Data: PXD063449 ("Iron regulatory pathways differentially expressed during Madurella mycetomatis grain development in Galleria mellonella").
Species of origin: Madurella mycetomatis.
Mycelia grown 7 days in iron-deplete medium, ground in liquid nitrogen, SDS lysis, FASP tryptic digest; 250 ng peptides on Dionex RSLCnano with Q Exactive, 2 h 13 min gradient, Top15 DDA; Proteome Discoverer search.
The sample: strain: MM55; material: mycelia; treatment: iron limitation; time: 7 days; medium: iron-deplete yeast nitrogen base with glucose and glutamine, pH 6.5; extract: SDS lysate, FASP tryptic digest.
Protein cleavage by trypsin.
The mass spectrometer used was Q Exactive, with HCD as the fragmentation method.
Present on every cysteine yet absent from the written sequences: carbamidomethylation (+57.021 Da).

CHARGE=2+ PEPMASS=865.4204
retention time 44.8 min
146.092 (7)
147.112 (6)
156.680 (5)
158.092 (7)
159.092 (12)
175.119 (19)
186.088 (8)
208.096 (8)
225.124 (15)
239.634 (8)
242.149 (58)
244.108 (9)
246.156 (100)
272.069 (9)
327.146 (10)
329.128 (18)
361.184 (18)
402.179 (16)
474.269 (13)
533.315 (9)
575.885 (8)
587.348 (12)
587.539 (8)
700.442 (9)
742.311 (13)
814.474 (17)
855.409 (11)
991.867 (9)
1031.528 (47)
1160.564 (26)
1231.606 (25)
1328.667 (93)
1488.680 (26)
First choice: IQCPAEGCNLIIDAR [confident]
Modified residues: only the fixed ones
Elemental formula: C71H120N22O24S2
Calculated mass: 1728.8287 Da
Intensity explained: 79%
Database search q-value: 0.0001
Precursor neutral mass: 1728.826 Da
Order not fixed by the main ion series: I1-Q2, G7-C8
Labelled peaks: 158.092 is y1-NH3, 175.119 is y1, 225.124 is b2-NH3, 242.149 is b2, 246.156 is y2, 329.128 is CPA internal, 361.184 is y3, 402.179 is b3, 474.269 is y4, 587.348 is y5, 700.442 is y6, 814.474 is y7, 1031.528 is y9, 1160.564 is y10, 1231.606 is y11, 1328.667 is y12, 1488.680 is y13